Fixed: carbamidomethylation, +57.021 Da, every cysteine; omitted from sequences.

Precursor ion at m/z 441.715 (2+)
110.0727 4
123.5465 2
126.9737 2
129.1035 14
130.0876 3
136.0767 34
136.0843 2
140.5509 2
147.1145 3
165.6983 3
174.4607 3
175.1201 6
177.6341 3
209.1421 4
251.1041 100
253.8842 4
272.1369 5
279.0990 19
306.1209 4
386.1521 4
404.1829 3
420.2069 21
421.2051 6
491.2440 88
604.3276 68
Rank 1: N[+0.9840]YIAMNR - 0.98
Modifications: deamidation on N1; Calculated monoisotopic mass: 881.4065 Da; Explained intensity: 84%; Bonds covered: 4 of 6; Source protein: Cilia- and flagella-associated protein 77 (CFAP77, Q6ZQR2); Protein positions: 155-161
Explained peaks:
mz,ion
175.1201,y1
420.2069,y3
491.2440,y4
604.3276,y5
279.0990,b2
272.1369,y2-NH3
251.1041,a2
136.0767,imm(Y)

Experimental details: This sample is of Homo sapiens origin. Cleavage enzyme: trypsin. MS/MS fragmentation: HCD.